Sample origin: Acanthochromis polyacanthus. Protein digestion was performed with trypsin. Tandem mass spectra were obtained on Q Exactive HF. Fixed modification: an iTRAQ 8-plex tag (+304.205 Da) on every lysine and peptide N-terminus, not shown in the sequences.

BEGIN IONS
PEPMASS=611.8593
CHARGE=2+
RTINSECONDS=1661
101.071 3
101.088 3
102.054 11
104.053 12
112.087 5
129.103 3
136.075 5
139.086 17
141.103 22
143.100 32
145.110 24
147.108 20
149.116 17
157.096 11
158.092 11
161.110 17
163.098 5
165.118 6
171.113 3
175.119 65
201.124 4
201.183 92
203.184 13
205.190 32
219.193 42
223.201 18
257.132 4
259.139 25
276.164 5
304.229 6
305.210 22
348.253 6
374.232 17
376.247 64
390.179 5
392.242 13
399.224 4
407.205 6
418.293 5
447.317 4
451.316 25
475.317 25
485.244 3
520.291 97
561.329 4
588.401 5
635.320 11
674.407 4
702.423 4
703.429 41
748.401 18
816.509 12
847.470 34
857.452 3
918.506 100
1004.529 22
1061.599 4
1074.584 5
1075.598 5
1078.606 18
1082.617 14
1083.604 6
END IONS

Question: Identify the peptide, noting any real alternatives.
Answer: AVLDIMTR, 99%

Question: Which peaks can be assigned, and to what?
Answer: 104.053 is imm(M), 112.087 is imm(R-NH3), 158.092 is y1-NH3, 175.119 is y1, 259.139 is y2-NH3, 276.164 is y2, 305.210 is whole tag, 348.253 is a1, 376.247 is b1, 390.179 is y3-NH3, 407.205 is y3, 447.317 is a2, 475.317 is b2, 520.291 is y4, 588.401 is b3, 635.320 is y5, 703.429 is b4, 748.401 is y6, 816.509 is b5, 847.470 is y7

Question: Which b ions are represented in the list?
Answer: b1, b2, b3, b4 and b5.

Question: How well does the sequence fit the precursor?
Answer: The error is -1.4 ppm, given a calculated m/z of 611.8602.

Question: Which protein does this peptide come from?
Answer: Endophilin-A1-like (A0A3Q1GQP9), residues 46 to 53.